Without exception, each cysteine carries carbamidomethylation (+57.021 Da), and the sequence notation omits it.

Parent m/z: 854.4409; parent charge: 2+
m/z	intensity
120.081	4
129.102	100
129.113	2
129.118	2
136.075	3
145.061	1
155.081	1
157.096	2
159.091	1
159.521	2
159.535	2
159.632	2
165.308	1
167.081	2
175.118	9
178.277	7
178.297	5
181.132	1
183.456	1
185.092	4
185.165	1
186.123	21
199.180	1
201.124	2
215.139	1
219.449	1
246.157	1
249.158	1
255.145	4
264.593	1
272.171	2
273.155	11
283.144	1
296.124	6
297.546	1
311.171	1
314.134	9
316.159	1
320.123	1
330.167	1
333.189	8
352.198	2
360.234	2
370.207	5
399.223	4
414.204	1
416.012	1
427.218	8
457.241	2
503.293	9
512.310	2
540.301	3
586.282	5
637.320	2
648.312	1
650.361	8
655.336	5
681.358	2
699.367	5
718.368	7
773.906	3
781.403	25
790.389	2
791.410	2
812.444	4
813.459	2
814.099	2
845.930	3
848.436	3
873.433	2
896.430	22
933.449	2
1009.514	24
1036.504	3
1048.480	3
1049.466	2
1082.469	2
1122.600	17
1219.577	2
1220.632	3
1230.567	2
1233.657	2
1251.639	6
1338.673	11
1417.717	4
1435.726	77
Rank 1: SGKPSELLDMFGISAR
Confidence in the match: high, 99%
Mods: none
Formula: C74H122N20O24S
Theoretical neutral mass: 1706.8662 Da
Share of listed intensity explained: 63%
Protein: Transketolase-like protein 2 (Tktl2, Q9D4D4)
Position in protein: 600-615
Protein's organism: Mus musculus
Order taken from the database: S1-G2, G12-I13
What each peak is:
- 175.118: y1
- 246.157: y2
- 333.189: y3
- 503.293: y5
- 650.361: y6
- 781.403: y7
- 896.430: y8
- 1009.514: y9
- 1122.600: y10
- 1251.639: y11
- 1338.673: y12
- 1435.726: y13
- 718.368: y13++
- 145.061: b2
- 273.155: b3
- 370.207: b4
- 457.241: b5
- 586.282: b6
- 699.367: b7
- 812.444: b8
- 316.159: y3-NH3
- 1417.717: y13-H2O
- 773.906: y14-NH3++
- 255.145: b3-H2O
- 352.198: b4-H2O
- 681.358: b7-H2O
- 845.930: prec-NH3++
- 157.096: internal PS-CO
- 167.081: internal PS-H2O
- 185.092: internal PS
- 186.123: internal GK
- 201.124: internal IS
- 296.124: internal PSE-H2O
- 314.134: internal PSE
- 330.167: internal SEL
- 427.218: internal PSEL
- 540.301: internal PSELL
- 120.081: F immonium
- 129.113: R immonium

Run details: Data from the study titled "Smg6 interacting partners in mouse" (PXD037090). The sample analysed here came from Mus musculus. Sample details: material: chromatoid body from testis; genotype: control (Smg6 floxed, Ngn3-Cre negative); extract: DDX4 immunoprecipitation (chromatoid body isolation). Protease for the digest: trypsin. Run on LTQ Orbitrap Elite, fragmented with HCD.